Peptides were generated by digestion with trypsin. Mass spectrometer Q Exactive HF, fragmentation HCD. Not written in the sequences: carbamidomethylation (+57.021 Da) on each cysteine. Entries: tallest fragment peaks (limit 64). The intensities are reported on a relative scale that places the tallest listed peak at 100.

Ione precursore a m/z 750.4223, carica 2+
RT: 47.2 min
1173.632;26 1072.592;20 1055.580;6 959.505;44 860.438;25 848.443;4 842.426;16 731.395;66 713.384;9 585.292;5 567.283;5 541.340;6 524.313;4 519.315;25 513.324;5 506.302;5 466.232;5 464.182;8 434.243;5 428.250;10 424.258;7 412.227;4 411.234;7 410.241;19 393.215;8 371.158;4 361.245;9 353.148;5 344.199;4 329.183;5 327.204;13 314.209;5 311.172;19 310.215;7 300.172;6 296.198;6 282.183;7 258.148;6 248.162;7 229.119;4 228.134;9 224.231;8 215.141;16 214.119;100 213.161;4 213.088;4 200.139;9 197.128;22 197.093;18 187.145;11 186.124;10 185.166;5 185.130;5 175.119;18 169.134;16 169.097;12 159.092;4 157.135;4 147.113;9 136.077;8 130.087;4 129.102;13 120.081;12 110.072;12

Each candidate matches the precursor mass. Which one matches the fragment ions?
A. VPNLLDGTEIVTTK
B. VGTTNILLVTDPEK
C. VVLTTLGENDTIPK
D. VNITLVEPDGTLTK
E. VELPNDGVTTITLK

D

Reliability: 0.99
Fragment matches:
mz,ion
147.113,y(1) +K
248.162,y(2) +T
361.245,y(3) +L
519.315,y(5) +GT
731.395,y(7) +PD
860.438,y(8) +E
959.505,y(9) +V
1072.592,y(10) +L
1173.632,y(11) +T
214.119,b(2) +VN
327.204,b(3) +I
428.250,b(4) +T
541.340,b(5) +L
129.102,y(1)-H2O
130.087,y(1)-NH3
713.384,y(7)-H2O
842.426,y(8)-H2O
197.093,b(2)-NH3
410.241,b(4)-H2O
524.313,b(5)-NH3
186.124,a(2)
185.166,int. LV-CO
187.145,int. IT-CO
197.128,int. IT-H2O
200.139,int. NI-CO
213.088,int. PD
213.161,int. LV
215.141,int. IT
228.134,int. NI
229.119,int. VE
296.198,int. TLV-H2O
311.172,int. NIT-H2O
314.209,int. TLV
329.183,int. NIT
371.158,int. PDGT
585.292,int. PDGTLT